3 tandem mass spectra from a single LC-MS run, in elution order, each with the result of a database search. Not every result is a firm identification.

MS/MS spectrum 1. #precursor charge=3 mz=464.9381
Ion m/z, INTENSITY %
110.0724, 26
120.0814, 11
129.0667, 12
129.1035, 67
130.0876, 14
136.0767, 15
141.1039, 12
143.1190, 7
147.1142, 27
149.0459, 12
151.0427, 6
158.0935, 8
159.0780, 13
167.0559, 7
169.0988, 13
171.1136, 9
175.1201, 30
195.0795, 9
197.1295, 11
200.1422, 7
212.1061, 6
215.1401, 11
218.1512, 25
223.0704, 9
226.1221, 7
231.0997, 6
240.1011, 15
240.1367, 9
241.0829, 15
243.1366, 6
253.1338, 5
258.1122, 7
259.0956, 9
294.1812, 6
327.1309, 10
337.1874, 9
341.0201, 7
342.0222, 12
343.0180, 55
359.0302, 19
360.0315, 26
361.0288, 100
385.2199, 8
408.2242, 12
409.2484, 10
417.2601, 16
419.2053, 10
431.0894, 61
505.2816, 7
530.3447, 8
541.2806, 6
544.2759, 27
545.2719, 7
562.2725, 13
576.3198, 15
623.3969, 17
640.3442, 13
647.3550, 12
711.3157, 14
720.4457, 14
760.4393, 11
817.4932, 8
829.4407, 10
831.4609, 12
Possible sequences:
#1 APPAAPAPPPPKPGK [high, 99%]
Precursor mass error: -0.0 ppm
Protein: V-set and transmembrane domain-containing protein 2-like protein (VSTM2L, Q96N03)
Fragment matches: y1-H2O 129.1035 | y1 147.1142 | y6 623.3969 | b7 576.3198 | y1-NH3 130.0876 | y7 720.4457 | b2 169.0988 | b5 408.2242 | a2 141.1039 | y8++ 409.2484 | b4 337.1874 | y8 817.4932 | b6 505.2816

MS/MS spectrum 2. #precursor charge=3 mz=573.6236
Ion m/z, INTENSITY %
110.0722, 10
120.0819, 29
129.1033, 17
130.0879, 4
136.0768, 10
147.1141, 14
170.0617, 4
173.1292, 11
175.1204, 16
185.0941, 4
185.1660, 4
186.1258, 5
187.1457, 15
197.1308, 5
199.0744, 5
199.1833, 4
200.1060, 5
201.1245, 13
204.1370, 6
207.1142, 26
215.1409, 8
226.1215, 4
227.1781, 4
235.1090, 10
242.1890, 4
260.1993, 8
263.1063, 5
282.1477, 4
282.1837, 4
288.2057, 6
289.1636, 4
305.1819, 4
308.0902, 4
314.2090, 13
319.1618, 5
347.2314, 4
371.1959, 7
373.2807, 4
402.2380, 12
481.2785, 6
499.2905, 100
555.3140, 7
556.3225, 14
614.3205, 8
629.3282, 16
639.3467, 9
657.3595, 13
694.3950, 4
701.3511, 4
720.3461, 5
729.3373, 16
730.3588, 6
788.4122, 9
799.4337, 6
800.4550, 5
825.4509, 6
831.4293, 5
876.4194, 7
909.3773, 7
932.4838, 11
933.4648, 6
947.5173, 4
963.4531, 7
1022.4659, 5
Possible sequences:
#1 LKGE(cam)ATVSFDDPPSAK [medium, 65%]
#2 LK(cam)GEATVSFDDPPSAK [very low, 5%]
Localization is not certain.
Fragment matches for the first candidate: y5 499.2905 | Imm-F 120.0819 | SF-CO internal 207.1142 | y1-H2O 129.1033 | y7 729.3373 | y1 147.1141 | b5 556.3225 | b6 657.3595 | y2-NH3 201.1245 | y4 402.2380 | SF internal 235.1090 | b6-H2O 639.3467 | y6 614.3205 | y9 963.4531 | y8 876.4194 | y5-H2O 481.2785 | b8-H2O 825.4509 | KG internal 186.1258 | FD internal 263.1063 | b2 242.1890 | PS internal 185.0941 | y3 305.1819 | y1-NH3 130.0879 | b3-NH3 282.1837 | PPS internal 282.1477

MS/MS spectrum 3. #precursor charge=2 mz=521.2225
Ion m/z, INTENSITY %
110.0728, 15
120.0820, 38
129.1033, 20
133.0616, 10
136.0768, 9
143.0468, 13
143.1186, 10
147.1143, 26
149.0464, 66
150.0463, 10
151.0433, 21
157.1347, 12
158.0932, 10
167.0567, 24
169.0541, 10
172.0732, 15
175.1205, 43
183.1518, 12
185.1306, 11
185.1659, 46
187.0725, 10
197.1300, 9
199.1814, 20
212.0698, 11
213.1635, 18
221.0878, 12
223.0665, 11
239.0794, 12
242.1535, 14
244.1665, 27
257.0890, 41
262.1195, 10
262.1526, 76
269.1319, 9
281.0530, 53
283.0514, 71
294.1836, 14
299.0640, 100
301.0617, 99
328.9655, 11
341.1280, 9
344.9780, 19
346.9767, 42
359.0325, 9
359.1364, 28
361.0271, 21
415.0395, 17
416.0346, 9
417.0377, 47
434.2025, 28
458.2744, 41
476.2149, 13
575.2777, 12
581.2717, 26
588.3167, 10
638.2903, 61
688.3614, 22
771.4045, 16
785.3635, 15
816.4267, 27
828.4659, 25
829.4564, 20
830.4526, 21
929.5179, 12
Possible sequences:
#1 (fo)-GGNFGFGDSR [fairly high, 85%]
Precursor mass error: -0.7 ppm
Protein: Heterogeneous nuclear ribonucleoproteins A2/B1 (HNRNPA2B1, P22626)
Fragment matches: y2 262.1526 | y6 638.2903 | y1 175.1205 | b3 257.0890 | Imm-F 120.0820 | y4 434.2025 | y5 581.2717 | y7 785.3635 | b2 143.0468 | b3-H2O 239.0794 | y1-NH3 158.0932 | GFG internal 262.1195

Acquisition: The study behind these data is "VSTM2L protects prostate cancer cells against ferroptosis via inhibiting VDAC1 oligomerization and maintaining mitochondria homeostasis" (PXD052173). Species of origin: Homo sapiens. The study asks how VSTM2L regulates ferroptosis in prostate cancer cells through VDAC1. Flag-tagged VDAC1 or VSTM2L was immunoprecipitated from overexpressing LNCaP cells and co-precipitated proteins were identified by mass spectrometry. Anti-Flag immunoprecipitation with protein A/G agarose from LNCaP lysates, SDS-PAGE, Coomassie staining, excision of differential bands, in-gel digestion; LC-MS/MS on Q Exactive HF. Experimental condition: strain: LNCaP; material: cells; health: prostate cancer; genotype: overexpression of Flag-VDAC1; treatment: anti-Flag pull-down of VDAC1; extract: anti-Flag immunoprecipitate, gel bands. Digestion enzyme: trypsin. Instrument: Q Exactive HF; fragmentation: HCD.